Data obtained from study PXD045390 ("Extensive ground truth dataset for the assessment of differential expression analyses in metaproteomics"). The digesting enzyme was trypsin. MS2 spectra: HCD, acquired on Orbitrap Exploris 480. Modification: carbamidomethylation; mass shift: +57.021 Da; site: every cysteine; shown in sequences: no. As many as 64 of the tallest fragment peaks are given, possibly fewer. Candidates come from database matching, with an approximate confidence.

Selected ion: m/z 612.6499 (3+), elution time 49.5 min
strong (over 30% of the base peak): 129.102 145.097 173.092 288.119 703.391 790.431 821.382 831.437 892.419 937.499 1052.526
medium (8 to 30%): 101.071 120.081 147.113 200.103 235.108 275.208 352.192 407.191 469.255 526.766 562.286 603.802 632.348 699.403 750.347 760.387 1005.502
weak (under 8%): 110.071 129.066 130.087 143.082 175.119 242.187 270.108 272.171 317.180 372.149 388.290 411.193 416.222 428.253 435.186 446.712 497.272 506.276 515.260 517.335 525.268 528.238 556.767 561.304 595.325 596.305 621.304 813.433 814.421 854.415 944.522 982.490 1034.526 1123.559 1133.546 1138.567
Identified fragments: 101.071 = immonium Q | 120.081 = immonium F | 129.102 = y1-H2O | 130.087 = y1-NH3 | 147.113 = y1 | 275.208 = y2 | 317.180 = b3 | 352.192 = b7++ | 411.193 = y7++ | 416.222 = b8++ | 446.712 = y8++ | 506.276 = y4 | 515.260 = internal PFAAQ | 561.304 = b5 | 621.304 = y5 | 632.348 = b6 | 750.347 = y6 | 760.387 = y14++ | 813.433 = b8-H2O | 821.382 = y7 | 831.437 = b8 | 854.415 = y16++ | 892.419 = y8 | 944.522 = b9 | 1005.502 = y9
Sequences that fit:
1. KSTPFAAQIAAEDCAKK (0.99)
Mods: only the fixed ones
Molecular formula: C79H130N22O26S
Error: +1.7 ppm
Cleavages seen: 13 of 16
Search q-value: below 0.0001
Protein's organism: Rhizobium johnstonii
Apparently also in the isolation window: TADFSADELKK (2+, m/z 612.81): 173.092 = b2 | 288.119 = b3 | 388.290 = y3 | 435.186 = b4 | 517.335 = y4 | 790.431 = y7 | 937.499 = y8 | 1052.526 = y9 | 1123.559 = y10